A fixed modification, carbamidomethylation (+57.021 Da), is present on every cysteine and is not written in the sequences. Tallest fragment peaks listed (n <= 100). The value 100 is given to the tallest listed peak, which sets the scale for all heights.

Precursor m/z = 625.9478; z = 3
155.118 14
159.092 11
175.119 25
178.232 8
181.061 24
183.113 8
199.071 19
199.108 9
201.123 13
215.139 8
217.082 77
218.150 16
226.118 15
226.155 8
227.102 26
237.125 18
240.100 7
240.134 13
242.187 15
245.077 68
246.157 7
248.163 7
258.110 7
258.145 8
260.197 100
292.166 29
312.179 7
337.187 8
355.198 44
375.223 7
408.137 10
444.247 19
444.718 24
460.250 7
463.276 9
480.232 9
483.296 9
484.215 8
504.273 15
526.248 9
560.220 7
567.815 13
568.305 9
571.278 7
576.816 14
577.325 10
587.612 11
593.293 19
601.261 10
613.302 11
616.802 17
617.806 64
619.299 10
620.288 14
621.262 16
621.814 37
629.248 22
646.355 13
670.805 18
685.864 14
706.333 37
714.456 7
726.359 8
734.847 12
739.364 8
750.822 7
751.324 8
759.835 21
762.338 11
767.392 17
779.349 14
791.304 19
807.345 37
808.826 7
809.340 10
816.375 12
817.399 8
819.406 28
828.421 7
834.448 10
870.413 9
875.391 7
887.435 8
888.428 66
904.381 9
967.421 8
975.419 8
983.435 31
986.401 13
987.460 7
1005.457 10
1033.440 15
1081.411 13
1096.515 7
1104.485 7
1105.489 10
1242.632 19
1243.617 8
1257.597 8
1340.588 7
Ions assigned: y2 = 260.20, a2 = 217.08, b2 = 245.08, y8-H3PO4 = 888.43, int. KPE = 355.20, y6 = 706.33, y11-H3PO4^2+ = 621.81, int. YK = 292.17, y7 = 819.41, int. PE = 227.10, y8-H3PO4^2+ = 444.72, b13-H3PO4^2+ = 759.84, parent-H3PO4^3+ = 593.29, y11-H3PO4 = 1242.63, y11^2+ = 670.81, y13-H3PO4^2+ = 767.39, y2-H2O = 242.19, y4 = 504.27, y12-H3PO4^2+ = 685.86, int. EK-H2O = 240.13, int. LS = 201.12, y8 = 986.40, y13^2+ = 816.38, y12^2+ = 734.85, b6 = 762.34, b3 = 408.14, y5 = 619.30, int. PE-CO = 199.11, b8-H3PO4^2+ = 480.23, int. KPEK = 483.30, int. KP = 226.16, int. KPE-H2O = 337.19, int. EK = 258.15, int. LS-H2O = 183.11, y11 = 1340.59, b13^2+ = 808.83, y3 = 375.22
Possible identities: {"DEYKPEKS(ph)LSDEDLK": "98%"}
PTMs: phosphorylation on S8 | Elemental formula: C77H123N18O34P | Cleavages seen: 11 of 14 | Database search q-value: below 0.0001 | Protein's organism: Mus musculus | Observed mass: 1874.822 Da | Stretches of unproven order: D1-E2, P5-E6, L14-K15

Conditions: The sample derives from Mus musculus. Recorded for this sample: strain: C57; material: sensorimotor cortex homogenate; treatment: alpha-synuclein preformed fibrils; time: 3 months post-injection; extract: phosphopeptide enrichment (PolyMAC). Digested with trypsin. Acquisition details: instrument Orbitrap Fusion Lumos, fragmentation HCD.